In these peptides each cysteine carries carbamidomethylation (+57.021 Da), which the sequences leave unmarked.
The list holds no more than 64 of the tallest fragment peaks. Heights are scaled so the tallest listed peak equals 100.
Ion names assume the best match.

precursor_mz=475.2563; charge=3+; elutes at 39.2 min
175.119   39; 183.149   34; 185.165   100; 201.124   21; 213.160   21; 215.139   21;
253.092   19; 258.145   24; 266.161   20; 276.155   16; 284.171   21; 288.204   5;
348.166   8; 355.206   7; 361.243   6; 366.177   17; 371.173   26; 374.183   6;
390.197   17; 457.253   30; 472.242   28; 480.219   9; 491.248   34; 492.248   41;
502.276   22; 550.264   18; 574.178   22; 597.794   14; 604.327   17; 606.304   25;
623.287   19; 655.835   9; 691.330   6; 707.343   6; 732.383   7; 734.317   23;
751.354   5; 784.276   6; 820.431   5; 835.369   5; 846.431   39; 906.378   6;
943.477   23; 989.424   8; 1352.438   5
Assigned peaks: 185.17: a2, 492.25: y8++, 846.43: y7, 491.25: y4, 606.30: y10++, 258.15: y2-H2O, 215.14: int(IT), 213.16: b2, 253.09: int(DH), 604.33: y5, 366.18: int(LDH), 390.20: y3, 276.16: y2, 597.79: y10-NH3++, 480.22: int(LDHN), 655.84: y11++, 732.38: y6, 820.43: b7
First choice: LVLDHNQITNEK (prob. 0.99)
Modifications: none | Matched intensity: 51% | Backbone bonds with an ion: 9 of 11 | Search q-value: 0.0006 | Neutral mass: 1422.747 Da | Termini: one end was not made by the enzyme | Order not fixed by the main ion series: L3-D4, E11-K12

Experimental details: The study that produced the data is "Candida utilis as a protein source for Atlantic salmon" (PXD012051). The sample was sourced from Salmo salar. Experimental condition: material: blood plasma. Cleaved with trypsin. Acquisition was done on Q Exactive.